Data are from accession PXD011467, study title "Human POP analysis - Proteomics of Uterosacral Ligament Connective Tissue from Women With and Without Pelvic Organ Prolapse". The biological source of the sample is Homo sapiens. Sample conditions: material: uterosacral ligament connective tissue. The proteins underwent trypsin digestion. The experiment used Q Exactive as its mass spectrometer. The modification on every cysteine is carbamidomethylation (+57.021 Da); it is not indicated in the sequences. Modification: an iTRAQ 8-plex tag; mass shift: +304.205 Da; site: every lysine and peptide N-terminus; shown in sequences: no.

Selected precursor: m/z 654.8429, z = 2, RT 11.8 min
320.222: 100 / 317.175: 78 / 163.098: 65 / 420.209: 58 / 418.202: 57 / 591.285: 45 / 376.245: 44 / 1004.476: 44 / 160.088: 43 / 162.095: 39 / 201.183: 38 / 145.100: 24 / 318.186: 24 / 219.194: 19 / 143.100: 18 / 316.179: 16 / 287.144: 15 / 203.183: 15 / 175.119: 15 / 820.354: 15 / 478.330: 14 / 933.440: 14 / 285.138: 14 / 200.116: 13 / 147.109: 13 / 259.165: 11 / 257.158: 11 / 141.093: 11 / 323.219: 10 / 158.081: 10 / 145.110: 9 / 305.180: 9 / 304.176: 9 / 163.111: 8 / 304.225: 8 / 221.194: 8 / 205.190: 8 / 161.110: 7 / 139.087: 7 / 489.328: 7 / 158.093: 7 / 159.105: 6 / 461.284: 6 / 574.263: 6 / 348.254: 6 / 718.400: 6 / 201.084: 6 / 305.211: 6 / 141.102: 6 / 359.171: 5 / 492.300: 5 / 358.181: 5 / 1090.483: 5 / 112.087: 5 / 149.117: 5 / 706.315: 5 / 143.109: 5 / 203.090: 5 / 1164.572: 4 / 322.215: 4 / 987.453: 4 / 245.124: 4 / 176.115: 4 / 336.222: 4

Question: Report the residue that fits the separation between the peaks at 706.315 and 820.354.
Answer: The two peaks differ by 114.039; this matches asparagine (N), residue mass 114.043.

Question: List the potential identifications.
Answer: AINDNTNSR
Assignment confidence: very high, 99%

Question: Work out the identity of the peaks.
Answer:
- y1+ +R, 175.119
- y5+, 591.285
- y6+ +D, 706.315
- y7+ +N, 820.354
- y8+ +I, 933.440
- b1+ +A, 376.245
- b2+ +I, 489.328
- b4+ +ND, 718.400
- y1-NH3+, 158.093
- y2-NH3+, 245.124
- y3-H2O+, 358.181
- y3-NH3+, 359.171
- y5-NH3+, 574.263
- y5-H2O++, 287.144
- a1+, 348.254
- Imm-R-NH3, 112.087
- tag ion, 305.211

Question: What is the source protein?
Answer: Transmembrane emp24 domain-containing protein 2 (TMED2, Q15363), residues 160 to 168.

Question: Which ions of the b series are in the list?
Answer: b1, b2 and b4.

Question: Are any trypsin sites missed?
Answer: Missed sites: 0.

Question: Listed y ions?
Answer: y1, y5, y6, y7 and y8.